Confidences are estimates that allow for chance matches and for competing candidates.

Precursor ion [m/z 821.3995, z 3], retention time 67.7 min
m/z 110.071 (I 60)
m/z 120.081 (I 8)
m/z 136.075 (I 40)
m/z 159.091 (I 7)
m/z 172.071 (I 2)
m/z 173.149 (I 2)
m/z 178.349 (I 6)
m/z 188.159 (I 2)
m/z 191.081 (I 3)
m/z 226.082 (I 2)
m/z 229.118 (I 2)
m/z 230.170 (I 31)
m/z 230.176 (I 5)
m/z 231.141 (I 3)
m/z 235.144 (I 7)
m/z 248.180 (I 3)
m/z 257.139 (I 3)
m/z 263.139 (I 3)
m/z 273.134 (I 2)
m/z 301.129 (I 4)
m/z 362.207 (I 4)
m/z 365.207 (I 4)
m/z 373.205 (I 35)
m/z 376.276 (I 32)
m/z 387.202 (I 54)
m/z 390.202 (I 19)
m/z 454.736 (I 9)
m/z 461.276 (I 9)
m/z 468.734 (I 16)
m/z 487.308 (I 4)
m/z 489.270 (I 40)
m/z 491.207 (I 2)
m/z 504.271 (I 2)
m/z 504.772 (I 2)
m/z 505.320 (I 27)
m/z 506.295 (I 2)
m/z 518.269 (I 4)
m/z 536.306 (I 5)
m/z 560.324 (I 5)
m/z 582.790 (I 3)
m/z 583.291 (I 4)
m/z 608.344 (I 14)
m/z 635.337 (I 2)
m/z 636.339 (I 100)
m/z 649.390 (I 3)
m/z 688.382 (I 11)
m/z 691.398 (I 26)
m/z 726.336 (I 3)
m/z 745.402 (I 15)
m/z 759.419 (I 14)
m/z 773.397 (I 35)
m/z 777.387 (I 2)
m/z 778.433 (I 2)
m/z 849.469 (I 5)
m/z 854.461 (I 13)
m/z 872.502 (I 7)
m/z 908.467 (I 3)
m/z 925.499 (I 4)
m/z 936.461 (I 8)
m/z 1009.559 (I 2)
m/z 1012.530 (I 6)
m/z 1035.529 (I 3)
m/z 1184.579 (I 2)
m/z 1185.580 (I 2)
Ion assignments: 110.071 (Imm-H); 120.081 (Imm-F); 136.075 (Imm-Y); 159.091 (Imm-W); 172.071 (internal-NG); 229.118 (internal-VE); 230.170 (cleaved tag); 235.144 (internal-YV-28); 263.139 (internal-YV); 273.134 (internal-HY-28); 301.129 (internal-HY); 362.207 (a1); 376.276 (y1); 387.202 (b4^2+); 390.202 (b1); 454.736 (y5-17^2+); 461.276 (a2); 468.734 (b5^2+); 487.308 (y2-18); 489.270 (b2); 505.320 (y2); 518.269 (b6^2+); 582.790 (b7^2+); 583.291 (b7^2+ M+1); 608.344 (a3); 636.339 (b3); 691.398 (y3); 745.402 (a4); 773.397 (b4); 854.461 (y4); 908.467 (y5-17); 925.499 (y5); 936.461 (b5); 1012.530 (y6); 1035.529 (b6); 1184.579 (y8); 1185.580 (y8 M+1)
Putative IDs: {"(+229.16)-C(+57.02)VFHYVENGDSAYWEK(+229.16)": "99%"}
Modified residues: a TMT 6/10/11-plex tag on the N-terminus, carbamidomethylation on C1 and a TMT 6/10/11-plex tag on K16; Calculated monoisotopic mass: 2461.1778 Da; Error: -0.5 ppm; Explained intensity: 82%; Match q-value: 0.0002; Order not shown by the fragments: G9-D10

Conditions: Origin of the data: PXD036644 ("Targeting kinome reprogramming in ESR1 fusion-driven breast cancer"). Organisms in this study: Homo sapiens and Mus musculus. Experimental condition: material: patient-derived xenograft tumor; clinical group: ER-positive breast cancer; fraction: 04. The protease here was trypsin. Acquisition: HCD on LTQ Orbitrap.